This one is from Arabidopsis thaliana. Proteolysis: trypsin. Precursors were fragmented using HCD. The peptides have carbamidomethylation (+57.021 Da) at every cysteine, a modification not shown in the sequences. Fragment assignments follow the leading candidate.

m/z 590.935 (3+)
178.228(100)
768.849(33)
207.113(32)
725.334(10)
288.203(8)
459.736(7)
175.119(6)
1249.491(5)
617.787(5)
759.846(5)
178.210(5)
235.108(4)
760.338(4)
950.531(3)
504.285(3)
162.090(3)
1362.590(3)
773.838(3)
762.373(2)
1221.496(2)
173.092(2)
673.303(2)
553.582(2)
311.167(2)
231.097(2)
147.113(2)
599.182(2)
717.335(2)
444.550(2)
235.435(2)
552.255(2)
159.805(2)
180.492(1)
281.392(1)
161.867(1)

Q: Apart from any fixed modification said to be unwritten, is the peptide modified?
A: No modification to report.

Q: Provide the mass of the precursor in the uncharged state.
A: Mass (neutral) 1769.783 Da, computed as (m/z − 1.00728) × 3.

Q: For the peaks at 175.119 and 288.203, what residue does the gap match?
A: They sit 113.084 apart, and that matches leucine or isoleucine (L/I) (residue mass 113.084).

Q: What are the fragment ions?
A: 175.119 -> y1 +R, 288.203 -> y2 +L, 459.736 -> y7^2+, 617.787 -> y10^2+ +SND, 725.334 -> y12^2+ +SQ, 768.849 -> y13^2+ +S, 235.108 -> b2 +SF, 673.303 -> y11-NH3^2+, 759.846 -> y13-H2O^2+, 760.338 -> y13-NH3^2+, 207.113 -> a2

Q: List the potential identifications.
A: SFSSQSNDREESELR - 0.99

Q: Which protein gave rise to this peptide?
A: Pescadillo homolog (PES, Q9LYK7), residues 283 to 297 (shared; other genes: 2).

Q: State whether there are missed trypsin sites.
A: 1 (after R9).

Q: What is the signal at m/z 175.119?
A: The signal at m/z 175.119 is annotated y1: the last residue (R), charge 1+.

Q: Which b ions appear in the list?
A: b2.